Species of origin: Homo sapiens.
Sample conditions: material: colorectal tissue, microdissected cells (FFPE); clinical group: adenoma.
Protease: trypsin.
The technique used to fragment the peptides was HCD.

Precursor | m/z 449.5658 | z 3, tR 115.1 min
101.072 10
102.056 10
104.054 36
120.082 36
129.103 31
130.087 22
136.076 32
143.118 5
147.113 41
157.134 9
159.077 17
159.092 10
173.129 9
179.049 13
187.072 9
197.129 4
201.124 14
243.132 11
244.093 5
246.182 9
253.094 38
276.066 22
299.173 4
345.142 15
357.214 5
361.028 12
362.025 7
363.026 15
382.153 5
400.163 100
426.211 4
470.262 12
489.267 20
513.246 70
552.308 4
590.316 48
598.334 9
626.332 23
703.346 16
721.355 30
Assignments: b3 (400.163), b4 (513.246), y5 (590.316), y1 (147.113), b2 (253.094), immonium F (120.082), immonium M (104.054), y1-H2O (129.103), y6 (721.355), b5 (626.332), y1-NH3 (130.087), y4 (489.267), y6-H2O (703.346), internal TDQ (345.142), immonium Q (101.072), a5 (598.334), y2 (246.182), y3-NH3 (357.214), b3-H2O (382.153), internal DQ (244.093)
Hits: {"DHFLIMTDQVK": "99%"}
Modifications: none
Matched intensity: 72%
Protein match: TPR and ankyrin repeat-containing protein 1 (TRANK1, O15050)
Species: Homo sapiens
Neutral mass: 1345.676 Da